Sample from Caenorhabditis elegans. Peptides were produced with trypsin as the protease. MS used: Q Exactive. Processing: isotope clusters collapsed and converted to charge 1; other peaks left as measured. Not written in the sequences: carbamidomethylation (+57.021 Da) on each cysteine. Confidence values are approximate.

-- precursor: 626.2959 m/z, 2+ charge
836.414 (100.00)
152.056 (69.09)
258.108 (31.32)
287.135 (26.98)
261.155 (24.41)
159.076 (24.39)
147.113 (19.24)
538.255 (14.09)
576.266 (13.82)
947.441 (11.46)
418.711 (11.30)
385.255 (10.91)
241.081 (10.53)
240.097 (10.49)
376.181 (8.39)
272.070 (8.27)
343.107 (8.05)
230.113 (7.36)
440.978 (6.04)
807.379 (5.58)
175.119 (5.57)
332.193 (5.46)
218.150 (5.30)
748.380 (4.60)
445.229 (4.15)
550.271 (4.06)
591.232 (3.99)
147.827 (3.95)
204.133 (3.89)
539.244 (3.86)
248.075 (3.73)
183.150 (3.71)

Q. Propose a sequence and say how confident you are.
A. SAQEPLSYDNK (confidence 99%)

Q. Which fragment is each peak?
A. 147.113 [y1+], 261.155 [y2+], 376.181 [y3+], 539.244 [y4+], 836.414 [y7+], 418.711 [y7++], 159.076 [b2+], 287.135 [b3+], 947.441 [y8-H2O+], 538.255 [y9-H2O++], 230.113 [int. QE-CO], 240.097 [int. QE-H2O], 258.108 [int. QE], 576.266 [int. PLSYD]